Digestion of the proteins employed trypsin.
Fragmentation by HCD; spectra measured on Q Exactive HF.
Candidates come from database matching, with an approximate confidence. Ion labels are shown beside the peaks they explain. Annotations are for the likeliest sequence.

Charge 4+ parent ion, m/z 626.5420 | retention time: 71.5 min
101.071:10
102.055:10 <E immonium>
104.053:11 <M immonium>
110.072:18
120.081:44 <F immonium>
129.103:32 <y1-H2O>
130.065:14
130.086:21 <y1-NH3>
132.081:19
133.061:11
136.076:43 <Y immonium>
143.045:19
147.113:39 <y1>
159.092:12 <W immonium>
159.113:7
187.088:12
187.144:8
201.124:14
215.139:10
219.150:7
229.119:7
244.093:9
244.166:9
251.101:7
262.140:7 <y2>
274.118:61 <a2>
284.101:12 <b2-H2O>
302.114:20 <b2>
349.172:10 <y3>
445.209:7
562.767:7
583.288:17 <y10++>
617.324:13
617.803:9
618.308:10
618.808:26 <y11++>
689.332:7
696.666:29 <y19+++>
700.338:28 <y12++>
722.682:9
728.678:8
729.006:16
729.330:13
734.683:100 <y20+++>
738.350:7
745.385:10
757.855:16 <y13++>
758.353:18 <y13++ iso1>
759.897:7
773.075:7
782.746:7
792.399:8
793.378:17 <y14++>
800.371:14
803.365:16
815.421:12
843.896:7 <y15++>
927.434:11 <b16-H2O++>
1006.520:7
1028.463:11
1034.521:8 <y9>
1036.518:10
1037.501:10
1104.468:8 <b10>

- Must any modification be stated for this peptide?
  No, nothing to report.

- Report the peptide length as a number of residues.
  It has 22 residues.

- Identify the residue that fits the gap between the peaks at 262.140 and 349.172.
  Peak-to-peak difference 87.032; matches serine (S), residue mass 87.032.

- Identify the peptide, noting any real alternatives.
  DWNGRTSTADYAMFRVGPESDK
Match probability: 0.99

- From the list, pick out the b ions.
  b2 and b10.